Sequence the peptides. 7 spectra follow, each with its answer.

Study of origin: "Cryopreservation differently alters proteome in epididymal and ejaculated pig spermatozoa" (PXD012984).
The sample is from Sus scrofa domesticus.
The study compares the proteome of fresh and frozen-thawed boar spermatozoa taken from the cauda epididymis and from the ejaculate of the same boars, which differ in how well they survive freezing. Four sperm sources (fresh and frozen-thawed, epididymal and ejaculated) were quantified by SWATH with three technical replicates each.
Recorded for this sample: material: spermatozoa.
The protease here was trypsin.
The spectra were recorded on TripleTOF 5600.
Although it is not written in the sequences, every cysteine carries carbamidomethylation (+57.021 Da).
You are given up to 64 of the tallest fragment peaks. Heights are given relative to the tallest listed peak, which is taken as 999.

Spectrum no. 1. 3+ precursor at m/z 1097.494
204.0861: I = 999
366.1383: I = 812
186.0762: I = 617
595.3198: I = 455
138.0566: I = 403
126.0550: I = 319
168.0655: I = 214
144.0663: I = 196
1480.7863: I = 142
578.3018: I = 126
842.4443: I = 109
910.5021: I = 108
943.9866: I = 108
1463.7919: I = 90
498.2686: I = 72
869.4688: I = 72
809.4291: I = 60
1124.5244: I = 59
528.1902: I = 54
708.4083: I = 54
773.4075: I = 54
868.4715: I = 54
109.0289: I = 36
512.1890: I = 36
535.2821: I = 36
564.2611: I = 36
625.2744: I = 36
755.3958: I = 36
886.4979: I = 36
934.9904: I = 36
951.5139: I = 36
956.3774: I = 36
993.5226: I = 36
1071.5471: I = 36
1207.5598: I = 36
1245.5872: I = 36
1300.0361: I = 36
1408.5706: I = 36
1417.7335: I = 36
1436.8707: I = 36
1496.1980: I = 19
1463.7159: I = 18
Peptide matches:
  LINETTTLPPPER with an N-glycan of about 1810 Da, composition not settled | 0.90
Ions assigned:
204.0861: I = 999 (ox HexNAc)
366.1383: I = 812 (ox HexHexNAc)
186.0762: I = 617 (ox HexNAc-H2O)
595.3198: I = 455 (y5)
138.0566: I = 403 (ox HexNAc fragment)
126.0550: I = 319 (none)
168.0655: I = 214 (ox HexNAc-2H2O)
144.0663: I = 196 (ox HexNAc fragment)
1480.7863: I = 142 (none)
578.3018: I = 126 (y5-NH3)
842.4443: I = 109 (Y1^2)
910.5021: I = 108 (y8)
943.9866: I = 108 (Y2^2)
1463.7919: I = 90 (none)
498.2686: I = 72 (y4)
869.4688: I = 72 (b8-NH3)
809.4291: I = 60 (none)
1124.5244: I = 59 (none)
528.1902: I = 54 (ox Hex2HexNAc)
708.4083: I = 54 (y6)
773.4075: I = 54 (b7)
868.4715: I = 54 (b8-H2O)
109.0289: I = 36 (none)
512.1890: I = 36 (none)
535.2821: I = 36 (none)
564.2611: I = 36 (none)
625.2744: I = 36 (none)
755.3958: I = 36 (b7-H2O)
886.4979: I = 36 (b8)
934.9904: I = 36 (none)
951.5139: I = 36 (none)
956.3774: I = 36 (none)
993.5226: I = 36 (none)
1071.5471: I = 36 (none)
1207.5598: I = 36 (none)
1245.5872: I = 36 (none)
1300.0361: I = 36 (none)
1408.5706: I = 36 (none)
1417.7335: I = 36 (none)
1436.8707: I = 36 (none)
1496.1980: I = 19 (none)
1463.7159: I = 18 (none)

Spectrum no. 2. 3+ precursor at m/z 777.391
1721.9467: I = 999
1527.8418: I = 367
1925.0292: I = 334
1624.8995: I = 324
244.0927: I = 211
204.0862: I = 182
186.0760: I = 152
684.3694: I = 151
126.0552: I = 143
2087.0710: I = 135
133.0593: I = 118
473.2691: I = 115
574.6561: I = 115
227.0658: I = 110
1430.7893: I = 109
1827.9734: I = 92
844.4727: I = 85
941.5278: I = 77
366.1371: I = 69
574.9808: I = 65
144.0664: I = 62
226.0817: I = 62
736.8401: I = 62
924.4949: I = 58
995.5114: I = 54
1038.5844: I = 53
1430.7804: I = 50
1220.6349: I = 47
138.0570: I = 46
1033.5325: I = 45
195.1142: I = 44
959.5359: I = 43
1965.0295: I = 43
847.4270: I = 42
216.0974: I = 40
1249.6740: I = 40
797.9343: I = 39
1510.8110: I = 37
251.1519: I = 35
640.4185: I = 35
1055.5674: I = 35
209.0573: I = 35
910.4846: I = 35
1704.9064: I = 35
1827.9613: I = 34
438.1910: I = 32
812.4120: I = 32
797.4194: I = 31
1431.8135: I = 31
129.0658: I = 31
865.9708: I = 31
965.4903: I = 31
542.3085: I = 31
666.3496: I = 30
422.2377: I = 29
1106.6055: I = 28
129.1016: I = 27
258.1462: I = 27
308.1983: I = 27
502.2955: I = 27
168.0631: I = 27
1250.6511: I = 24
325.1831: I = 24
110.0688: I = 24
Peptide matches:
  DQPPPPLNFFKPNPT[Glycan:O-HexNAc1Hex1]QK | 0.90
Modifications: O-linked sugar of composition HexNAc1Hex1 on T15
Bonds covered: 9 of 16
Ions assigned:
1721.9467: I = 999 (y15)
1527.8418: I = 367 (y13)
1925.0292: I = 334 (none)
1624.8995: I = 324 (y14)
244.0927: I = 211 (b2)
204.0862: I = 182 (ox HexNAc)
186.0760: I = 152 (ox HexNAc-H2O)
684.3694: I = 151 (y6)
126.0552: I = 143 (none)
2087.0710: I = 135 (none)
133.0593: I = 118 (none)
473.2691: I = 115 (y4)
574.6561: I = 115 (y15^3)
227.0658: I = 110 (b2-NH3)
1430.7893: I = 109 (none)
1827.9734: I = 92 (none)
844.4727: I = 85 (none)
941.5278: I = 77 (y8-H2O)
366.1371: I = 69 (ox HexHexNAc)
574.9808: I = 65 (none)
144.0664: I = 62 (ox HexNAc fragment)
226.0817: I = 62 (b2-H2O)
736.8401: I = 62 (none)
924.4949: I = 58 (none)
995.5114: I = 54 (none)
1038.5844: I = 53 (none)
1430.7804: I = 50 (y12)
1220.6349: I = 47 (y10)
138.0570: I = 46 (ox HexNAc fragment)
1033.5325: I = 45 (none)
195.1142: I = 44 (int PP)
959.5359: I = 43 (y8)
1965.0295: I = 43 (Y0)
847.4270: I = 42 (none)
216.0974: I = 40 (a2)
1249.6740: I = 40 (none)
797.9343: I = 39 (none)
1510.8110: I = 37 (y13-NH3)
251.1519: I = 35 (none)
640.4185: I = 35 (none)
1055.5674: I = 35 (none)
209.0573: I = 35 (none)
910.4846: I = 35 (none)
1704.9064: I = 35 (y15-NH3)
1827.9613: I = 34 (none)
438.1910: I = 32 (b4)
812.4120: I = 32 (none)
797.4194: I = 31 (none)
1431.8135: I = 31 (none)
129.0658: I = 31 (none)
865.9708: I = 31 (none)
965.4903: I = 31 (none)
542.3085: I = 31 (none)
666.3496: I = 30 (y6-H2O)
422.2377: I = 29 (int PPLN)
1106.6055: I = 28 (y9)
129.1016: I = 27 (y1-H2O)
258.1462: I = 27 (y2-NH3)
308.1983: I = 27 (int PPL)
502.2955: I = 27 (none)
168.0631: I = 27 (ox HexNAc-2H2O)
1250.6511: I = 24 (none)
325.1831: I = 24 (none)
110.0688: I = 24 (none)

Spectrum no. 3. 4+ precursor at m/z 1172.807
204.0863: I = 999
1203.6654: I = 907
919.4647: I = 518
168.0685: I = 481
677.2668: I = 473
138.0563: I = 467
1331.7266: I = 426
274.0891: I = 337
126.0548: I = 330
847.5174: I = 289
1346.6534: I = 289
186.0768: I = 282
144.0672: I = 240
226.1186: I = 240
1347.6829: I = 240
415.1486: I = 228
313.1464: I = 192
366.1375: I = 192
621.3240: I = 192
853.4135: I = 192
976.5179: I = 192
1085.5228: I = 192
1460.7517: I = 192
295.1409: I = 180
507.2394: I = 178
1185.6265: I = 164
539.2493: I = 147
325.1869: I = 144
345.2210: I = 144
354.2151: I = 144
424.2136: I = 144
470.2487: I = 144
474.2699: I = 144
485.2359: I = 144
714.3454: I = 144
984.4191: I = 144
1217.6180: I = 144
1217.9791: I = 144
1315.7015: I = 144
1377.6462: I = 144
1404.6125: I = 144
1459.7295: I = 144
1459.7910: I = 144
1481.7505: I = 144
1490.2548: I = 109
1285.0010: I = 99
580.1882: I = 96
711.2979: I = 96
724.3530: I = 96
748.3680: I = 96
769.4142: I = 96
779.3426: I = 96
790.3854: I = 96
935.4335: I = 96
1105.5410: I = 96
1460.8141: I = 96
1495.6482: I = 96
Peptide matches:
  VGPQSPEWLNTSVTIPSGHQQPMQLIFEAVR carrying about 1241 Da of N-glycan of unsettled composition | 0.90
Ions assigned:
204.0863: I = 999 (ox HexNAc)
1203.6654: I = 907 (y10)
919.4647: I = 518 (y16^2)
168.0685: I = 481 (ox HexNAc-2H2O)
677.2668: I = 473 (none)
138.0563: I = 467 (ox HexNAc fragment)
1331.7266: I = 426 (y11)
274.0891: I = 337 (none)
126.0548: I = 330 (none)
847.5174: I = 289 (y7)
1346.6534: I = 289 (none)
186.0768: I = 282 (ox HexNAc-H2O)
144.0672: I = 240 (ox HexNAc fragment)
226.1186: I = 240 (int PQ)
1347.6829: I = 240 (none)
415.1486: I = 228 (none)
313.1464: I = 192 (none)
366.1375: I = 192 (ox HexHexNAc)
621.3240: I = 192 (y5)
853.4135: I = 192 (none)
976.5179: I = 192 (none)
1085.5228: I = 192 (Y5^4)
1460.7517: I = 192 (none)
295.1409: I = 180 (none)
507.2394: I = 178 (none)
1185.6265: I = 164 (y10-H2O)
539.2493: I = 147 (int PQSPE)
325.1869: I = 144 (none)
345.2210: I = 144 (y3)
354.2151: I = 144 (none)
424.2136: I = 144 (none)
470.2487: I = 144 (int PMQL)
474.2699: I = 144 (y4)
485.2359: I = 144 (none)
714.3454: I = 144 (none)
984.4191: I = 144 (none)
1217.6180: I = 144 (none)
1217.9791: I = 144 (none)
1315.7015: I = 144 (none)
1377.6462: I = 144 (none)
1404.6125: I = 144 (none)
1459.7295: I = 144 (none)
1459.7910: I = 144 (y12)
1481.7505: I = 144 (none)
1490.2548: I = 109 (none)
1285.0010: I = 99 (Y2^3)
580.1882: I = 96 (none)
711.2979: I = 96 (none)
724.3530: I = 96 (none)
748.3680: I = 96 (none)
769.4142: I = 96 (none)
779.3426: I = 96 (none)
790.3854: I = 96 (none)
935.4335: I = 96 (none)
1105.5410: I = 96 (none)
1460.8141: I = 96 (none)
1495.6482: I = 96 (none)

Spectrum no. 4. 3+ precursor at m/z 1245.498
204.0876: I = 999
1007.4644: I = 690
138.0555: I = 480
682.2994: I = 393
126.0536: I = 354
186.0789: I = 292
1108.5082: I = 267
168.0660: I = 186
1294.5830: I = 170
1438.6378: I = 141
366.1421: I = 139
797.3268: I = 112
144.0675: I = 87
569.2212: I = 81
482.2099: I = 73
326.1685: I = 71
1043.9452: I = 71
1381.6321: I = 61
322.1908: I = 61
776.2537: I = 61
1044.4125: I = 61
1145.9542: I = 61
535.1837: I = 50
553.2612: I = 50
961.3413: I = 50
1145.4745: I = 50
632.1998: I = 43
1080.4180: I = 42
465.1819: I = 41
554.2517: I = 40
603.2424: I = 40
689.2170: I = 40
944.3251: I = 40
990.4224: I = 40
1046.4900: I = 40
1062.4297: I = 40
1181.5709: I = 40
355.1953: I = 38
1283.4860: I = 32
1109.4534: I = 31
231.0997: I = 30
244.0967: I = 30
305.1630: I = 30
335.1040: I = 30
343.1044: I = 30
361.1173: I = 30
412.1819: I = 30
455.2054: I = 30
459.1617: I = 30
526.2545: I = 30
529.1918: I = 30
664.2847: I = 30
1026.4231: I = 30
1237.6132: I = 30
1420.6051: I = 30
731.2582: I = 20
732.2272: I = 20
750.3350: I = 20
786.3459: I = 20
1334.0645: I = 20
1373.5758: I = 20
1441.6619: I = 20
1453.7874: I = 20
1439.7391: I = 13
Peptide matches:
  SSCEANGSWTPIDEACFR, glycosylated (about 1648 Da of glycan, composition uncertain) | 0.90
Ions assigned:
204.0876: I = 999 (ox HexNAc)
1007.4644: I = 690 (y8)
138.0555: I = 480 (ox HexNAc fragment)
682.2994: I = 393 (y5)
126.0536: I = 354 (none)
186.0789: I = 292 (ox HexNAc-H2O)
1108.5082: I = 267 (y9)
168.0660: I = 186 (ox HexNAc-2H2O)
1294.5830: I = 170 (y10)
1438.6378: I = 141 (y12)
366.1421: I = 139 (ox HexHexNAc)
797.3268: I = 112 (y6)
144.0675: I = 87 (ox HexNAc fragment)
569.2212: I = 81 (none)
482.2099: I = 73 (y3)
326.1685: I = 71 (none)
1043.9452: I = 71 (Y0^2)
1381.6321: I = 61 (y11)
322.1908: I = 61 (y2)
776.2537: I = 61 (b8-NH3)
1044.4125: I = 61 (none)
1145.9542: I = 61 (none)
535.1837: I = 50 (b5)
553.2612: I = 50 (y4)
961.3413: I = 50 (b9-H2O)
1145.4745: I = 50 (Y1^2)
632.1998: I = 43 (b6-NH3)
1080.4180: I = 42 (b10)
465.1819: I = 41 (none)
554.2517: I = 40 (none)
603.2424: I = 40 (none)
689.2170: I = 40 (b7-NH3)
944.3251: I = 40 (none)
990.4224: I = 40 (y8-NH3)
1046.4900: I = 40 (none)
1062.4297: I = 40 (none)
1181.5709: I = 40 (none)
355.1953: I = 38 (none)
1283.4860: I = 32 (none)
1109.4534: I = 31 (none)
231.0997: I = 30 (none)
244.0967: I = 30 (none)
305.1630: I = 30 (y2-NH3)
335.1040: I = 30 (b3)
343.1044: I = 30 (none)
361.1173: I = 30 (int CEA)
412.1819: I = 30 (none)
455.2054: I = 30 (none)
459.1617: I = 30 (none)
526.2545: I = 30 (int PIDEA)
529.1918: I = 30 (none)
664.2847: I = 30 (y5-H2O)
1026.4231: I = 30 (none)
1237.6132: I = 30 (none)
1420.6051: I = 30 (y12-H2O)
731.2582: I = 20 (none)
732.2272: I = 20 (none)
750.3350: I = 20 (none)
786.3459: I = 20 (none)
1334.0645: I = 20 (none)
1373.5758: I = 20 (none)
1441.6619: I = 20 (none)
1453.7874: I = 20 (none)
1439.7391: I = 13 (none)

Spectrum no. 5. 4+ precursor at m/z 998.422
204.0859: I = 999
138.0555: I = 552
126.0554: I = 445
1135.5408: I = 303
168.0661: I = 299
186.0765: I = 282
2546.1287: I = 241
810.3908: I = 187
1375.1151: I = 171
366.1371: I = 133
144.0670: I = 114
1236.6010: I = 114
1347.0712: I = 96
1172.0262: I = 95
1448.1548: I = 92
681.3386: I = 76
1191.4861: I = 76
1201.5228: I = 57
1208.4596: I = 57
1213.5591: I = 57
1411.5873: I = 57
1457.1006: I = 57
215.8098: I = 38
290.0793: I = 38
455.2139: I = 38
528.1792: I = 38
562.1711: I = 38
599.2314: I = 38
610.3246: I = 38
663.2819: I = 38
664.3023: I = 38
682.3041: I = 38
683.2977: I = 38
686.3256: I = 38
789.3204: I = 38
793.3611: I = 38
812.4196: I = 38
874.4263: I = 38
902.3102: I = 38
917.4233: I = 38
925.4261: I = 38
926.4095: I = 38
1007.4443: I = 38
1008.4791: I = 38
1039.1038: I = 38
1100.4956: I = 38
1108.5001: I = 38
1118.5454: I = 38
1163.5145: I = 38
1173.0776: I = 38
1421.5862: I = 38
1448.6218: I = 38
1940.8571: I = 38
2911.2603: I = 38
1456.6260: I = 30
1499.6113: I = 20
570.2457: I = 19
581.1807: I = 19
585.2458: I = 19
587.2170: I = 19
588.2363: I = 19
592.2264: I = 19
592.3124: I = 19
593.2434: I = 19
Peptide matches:
  KSSCEANGSWTPIDEACFRK carrying about 1648 Da of N-glycan of unsettled composition | 0.90
Ions assigned:
204.0859: I = 999 (ox HexNAc)
138.0555: I = 552 (ox HexNAc fragment)
126.0554: I = 445 (none)
1135.5408: I = 303 (y9)
168.0661: I = 299 (ox HexNAc-2H2O)
186.0765: I = 282 (ox HexNAc-H2O)
2546.1287: I = 241 (Y1)
810.3908: I = 187 (y6)
1375.1151: I = 171 (Y2^2)
366.1371: I = 133 (ox HexHexNAc)
144.0670: I = 114 (ox HexNAc fragment)
1236.6010: I = 114 (y10)
1347.0712: I = 96 (none)
1172.0262: I = 95 (Y0^2)
1448.1548: I = 92 (Y2+Fuc^2)
681.3386: I = 76 (y5)
1191.4861: I = 76 (b11-NH3)
1201.5228: I = 57 (none)
1208.4596: I = 57 (none)
1213.5591: I = 57 (none)
1411.5873: I = 57 (none)
1457.1006: I = 57 (none)
215.8098: I = 38 (none)
290.0793: I = 38 (int CE)
455.2139: I = 38 (int PIDE)
528.1792: I = 38 (none)
562.1711: I = 38 (none)
599.2314: I = 38 (none)
610.3246: I = 38 (y4)
663.2819: I = 38 (b6)
664.3023: I = 38 (none)
682.3041: I = 38 (none)
683.2977: I = 38 (none)
686.3256: I = 38 (none)
789.3204: I = 38 (none)
793.3611: I = 38 (y6-NH3)
812.4196: I = 38 (none)
874.4263: I = 38 (none)
902.3102: I = 38 (none)
917.4233: I = 38 (none)
925.4261: I = 38 (y7)
926.4095: I = 38 (none)
1007.4443: I = 38 (none)
1008.4791: I = 38 (none)
1039.1038: I = 38 (none)
1100.4956: I = 38 (none)
1108.5001: I = 38 (none)
1118.5454: I = 38 (y9-NH3)
1163.5145: I = 38 (none)
1173.0776: I = 38 (none)
1421.5862: I = 38 (none)
1448.6218: I = 38 (none)
1940.8571: I = 38 (none)
2911.2603: I = 38 (Y3)
1456.6260: I = 30 (none)
1499.6113: I = 20 (none)
570.2457: I = 19 (none)
581.1807: I = 19 (none)
585.2458: I = 19 (none)
587.2170: I = 19 (none)
588.2363: I = 19 (none)
592.2264: I = 19 (none)
592.3124: I = 19 (none)
593.2434: I = 19 (none)

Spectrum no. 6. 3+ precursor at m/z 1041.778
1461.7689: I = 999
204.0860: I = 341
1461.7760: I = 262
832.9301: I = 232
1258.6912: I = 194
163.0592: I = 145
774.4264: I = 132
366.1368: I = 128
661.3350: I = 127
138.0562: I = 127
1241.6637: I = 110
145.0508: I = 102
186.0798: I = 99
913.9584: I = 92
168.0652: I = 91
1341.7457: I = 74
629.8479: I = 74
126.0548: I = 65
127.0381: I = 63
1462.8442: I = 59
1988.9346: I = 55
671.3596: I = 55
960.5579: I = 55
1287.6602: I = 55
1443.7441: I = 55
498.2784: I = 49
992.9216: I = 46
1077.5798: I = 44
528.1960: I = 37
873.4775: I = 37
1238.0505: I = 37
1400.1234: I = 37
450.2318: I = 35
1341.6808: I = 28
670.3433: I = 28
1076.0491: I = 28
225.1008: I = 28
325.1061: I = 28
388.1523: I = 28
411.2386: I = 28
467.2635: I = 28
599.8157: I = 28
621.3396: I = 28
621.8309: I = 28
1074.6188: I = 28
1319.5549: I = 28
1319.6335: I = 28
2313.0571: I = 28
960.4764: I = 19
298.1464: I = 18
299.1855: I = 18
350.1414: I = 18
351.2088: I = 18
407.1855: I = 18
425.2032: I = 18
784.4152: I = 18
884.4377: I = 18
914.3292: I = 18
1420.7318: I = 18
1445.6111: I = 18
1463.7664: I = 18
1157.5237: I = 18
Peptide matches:
  AN[Glycan:HexNAc2Hex9]LSVIYSHVR | 0.90
Modifications: an N-glycan of composition HexNAc2Hex9 on N2
Bonds covered: 5 of 10
Ions assigned:
1461.7689: I = 999 (Y1)
204.0860: I = 341 (ox HexNAc)
1461.7760: I = 262 (none)
832.9301: I = 232 (Y2^2)
1258.6912: I = 194 (Y0)
163.0592: I = 145 (none)
774.4264: I = 132 (y6)
366.1368: I = 128 (ox HexHexNAc)
661.3350: I = 127 (y5)
138.0562: I = 127 (ox HexNAc fragment)
1241.6637: I = 110 (none)
145.0508: I = 102 (none)
186.0798: I = 99 (ox HexNAc-H2O)
913.9584: I = 92 (Y3^2)
168.0652: I = 91 (ox HexNAc-2H2O)
1341.7457: I = 74 (none)
629.8479: I = 74 (Y0^2)
126.0548: I = 65 (none)
127.0381: I = 63 (none)
1462.8442: I = 59 (none)
1988.9346: I = 55 (Y4)
671.3596: I = 55 (none)
960.5579: I = 55 (none)
1287.6602: I = 55 (none)
1443.7441: I = 55 (none)
498.2784: I = 49 (y4)
992.9216: I = 46 (none)
1077.5798: I = 44 (none)
528.1960: I = 37 (ox Hex2HexNAc)
873.4775: I = 37 (y7)
1238.0505: I = 37 (none)
1400.1234: I = 37 (none)
450.2318: I = 35 (none)
1341.6808: I = 28 (none)
670.3433: I = 28 (none)
1076.0491: I = 28 (none)
225.1008: I = 28 (none)
325.1061: I = 28 (none)
388.1523: I = 28 (none)
411.2386: I = 28 (y3)
467.2635: I = 28 (b5-H2O)
599.8157: I = 28 (none)
621.3396: I = 28 (none)
621.8309: I = 28 (none)
1074.6188: I = 28 (none)
1319.5549: I = 28 (none)
1319.6335: I = 28 (none)
2313.0571: I = 28 (none)
960.4764: I = 19 (none)
298.1464: I = 18 (none)
299.1855: I = 18 (none)
350.1414: I = 18 (none)
351.2088: I = 18 (none)
407.1855: I = 18 (none)
425.2032: I = 18 (none)
784.4152: I = 18 (none)
884.4377: I = 18 (none)
914.3292: I = 18 (none)
1420.7318: I = 18 (none)
1445.6111: I = 18 (none)
1463.7664: I = 18 (none)
1157.5237: I = 18 (none)

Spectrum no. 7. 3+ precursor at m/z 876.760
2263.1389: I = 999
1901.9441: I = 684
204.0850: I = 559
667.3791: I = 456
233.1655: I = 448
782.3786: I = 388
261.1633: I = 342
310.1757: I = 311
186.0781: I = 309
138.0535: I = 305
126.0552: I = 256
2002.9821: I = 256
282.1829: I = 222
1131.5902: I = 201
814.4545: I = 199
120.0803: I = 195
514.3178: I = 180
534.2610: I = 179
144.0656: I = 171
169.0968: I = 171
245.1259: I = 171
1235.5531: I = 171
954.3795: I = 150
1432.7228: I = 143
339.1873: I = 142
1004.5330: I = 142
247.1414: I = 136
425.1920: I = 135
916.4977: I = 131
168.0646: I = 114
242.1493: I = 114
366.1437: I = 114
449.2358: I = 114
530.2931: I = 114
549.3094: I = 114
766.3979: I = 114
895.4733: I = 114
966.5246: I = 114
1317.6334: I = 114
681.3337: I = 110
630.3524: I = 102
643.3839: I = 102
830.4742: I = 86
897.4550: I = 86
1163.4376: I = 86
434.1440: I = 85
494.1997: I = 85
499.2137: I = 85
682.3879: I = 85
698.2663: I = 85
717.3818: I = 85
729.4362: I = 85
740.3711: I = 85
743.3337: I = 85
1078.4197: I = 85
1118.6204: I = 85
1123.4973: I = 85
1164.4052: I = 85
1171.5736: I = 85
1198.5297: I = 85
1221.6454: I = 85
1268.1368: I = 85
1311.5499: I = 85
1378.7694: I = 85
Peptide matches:
  APLKKPRNSTK, glycosylated (about 1388 Da of glycan, composition uncertain), taking the precursor as the M+1 isotope peak | 0.90
Ions assigned:
2263.1389: I = 999 (none)
1901.9441: I = 684 (none)
204.0850: I = 559 (ox HexNAc)
667.3791: I = 456 (none)
233.1655: I = 448 (none)
782.3786: I = 388 (none)
261.1633: I = 342 (none)
310.1757: I = 311 (none)
186.0781: I = 309 (ox HexNAc-H2O)
138.0535: I = 305 (ox HexNAc fragment)
126.0552: I = 256 (none)
2002.9821: I = 256 (none)
282.1829: I = 222 (b3)
1131.5902: I = 201 (none)
814.4545: I = 199 (none)
120.0803: I = 195 (none)
514.3178: I = 180 (none)
534.2610: I = 179 (none)
144.0656: I = 171 (ox HexNAc fragment)
169.0968: I = 171 (b2)
245.1259: I = 171 (none)
1235.5531: I = 171 (none)
954.3795: I = 150 (none)
1432.7228: I = 143 (none)
339.1873: I = 142 (none)
1004.5330: I = 142 (none)
247.1414: I = 136 (none)
425.1920: I = 135 (none)
916.4977: I = 131 (none)
168.0646: I = 114 (ox HexNAc-2H2O)
242.1493: I = 114 (none)
366.1437: I = 114 (ox HexHexNAc)
449.2358: I = 114 (y4)
530.2931: I = 114 (Y1+Fuc^3)
549.3094: I = 114 (Y2^3)
766.3979: I = 114 (none)
895.4733: I = 114 (none)
966.5246: I = 114 (none)
1317.6334: I = 114 (none)
681.3337: I = 110 (none)
630.3524: I = 102 (none)
643.3839: I = 102 (none)
830.4742: I = 86 (y7)
897.4550: I = 86 (none)
1163.4376: I = 86 (none)
434.1440: I = 85 (none)
494.1997: I = 85 (none)
499.2137: I = 85 (none)
682.3879: I = 85 (none)
698.2663: I = 85 (none)
717.3818: I = 85 (none)
729.4362: I = 85 (none)
740.3711: I = 85 (none)
743.3337: I = 85 (none)
1078.4197: I = 85 (none)
1118.6204: I = 85 (none)
1123.4973: I = 85 (none)
1164.4052: I = 85 (none)
1171.5736: I = 85 (none)
1198.5297: I = 85 (none)
1221.6454: I = 85 (none)
1268.1368: I = 85 (none)
1311.5499: I = 85 (none)
1378.7694: I = 85 (none)